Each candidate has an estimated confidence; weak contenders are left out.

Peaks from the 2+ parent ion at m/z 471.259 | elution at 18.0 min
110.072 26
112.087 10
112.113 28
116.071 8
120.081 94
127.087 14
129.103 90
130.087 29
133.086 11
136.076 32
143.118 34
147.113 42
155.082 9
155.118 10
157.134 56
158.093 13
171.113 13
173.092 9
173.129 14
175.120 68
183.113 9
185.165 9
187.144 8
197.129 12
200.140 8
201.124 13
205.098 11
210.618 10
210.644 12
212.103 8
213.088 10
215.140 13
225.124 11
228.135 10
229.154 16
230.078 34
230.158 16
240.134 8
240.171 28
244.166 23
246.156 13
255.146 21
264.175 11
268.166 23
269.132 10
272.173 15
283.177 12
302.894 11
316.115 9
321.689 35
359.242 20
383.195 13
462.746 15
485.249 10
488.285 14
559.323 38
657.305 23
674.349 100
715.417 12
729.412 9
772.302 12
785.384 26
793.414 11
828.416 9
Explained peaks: {"y1": 175.120, "y2": 246.156, "y3": 359.242, "y4": 488.285, "y5": 559.323, "y6": 674.349, "b2": 268.166, "b3": 383.195, "y1-NH3": 158.093, "y7-NH3": 785.384, "a1": 112.113, "a2": 240.171, "p-NH3++": 462.746, "int DAE": 316.115, "R-NH3 immonium": 112.087}
Proposed sequence: (+26.02)-LQDAEIAR
Certainty: probable
Calculated monoisotopic mass: 940.4978 Da; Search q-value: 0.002; Protein: Protein S100-A6 (S100A6, P06703); Precursor neutral mass: 940.503 Da; Stretches of unproven order: L1-Q2

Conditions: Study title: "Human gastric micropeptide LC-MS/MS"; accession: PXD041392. The sample was obtained from Homo sapiens. Protease for the digest: trypsin. Recorded with HCD fragmentation (instrument: Orbitrap Fusion Lumos).